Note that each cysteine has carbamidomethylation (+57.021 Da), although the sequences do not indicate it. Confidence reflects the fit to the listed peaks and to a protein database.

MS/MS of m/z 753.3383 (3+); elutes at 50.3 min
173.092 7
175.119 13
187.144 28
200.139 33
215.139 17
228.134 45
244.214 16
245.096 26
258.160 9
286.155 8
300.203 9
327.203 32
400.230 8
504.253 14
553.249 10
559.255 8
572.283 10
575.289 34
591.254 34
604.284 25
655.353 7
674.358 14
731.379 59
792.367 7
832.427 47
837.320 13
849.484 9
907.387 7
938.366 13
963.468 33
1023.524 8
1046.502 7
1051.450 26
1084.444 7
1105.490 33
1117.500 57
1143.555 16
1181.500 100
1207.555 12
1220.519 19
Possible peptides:
#1 ITGGCDKDGFPM(+15.99)MTGVATNNR, probable
Molecular formula: C91H148N28O33S3
Precursor mass error: +0.2 ppm
Bonds covered: 9 of 20
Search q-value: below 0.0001
Fragment matches:
731.379  y7
832.427  y8
228.134  internal GVA
575.289  y5
963.468  y9
187.144  a2
1051.450  b10
604.284  y11^2
215.139  b2
1143.555  y11-CH4SO
504.253  y4
674.358  y6
175.119  y1
1207.555  y11
572.283  y11-CH4SO^2
1046.502  y10-CH4SO

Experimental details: In terms of species, the sample is from Entamoeba histolytica HM-1:IMSS. Conditions of this sample: strain: HM-1:IMSS; material: trophozoites; genotype: empty vector (pEhEx-HA mock); treatment: DSP crosslinking; medium: BIS medium; extract: anti-HA co-immunoprecipitation eluate. Enzyme: trypsin. The mass spectrometer was Orbitrap Fusion Lumos.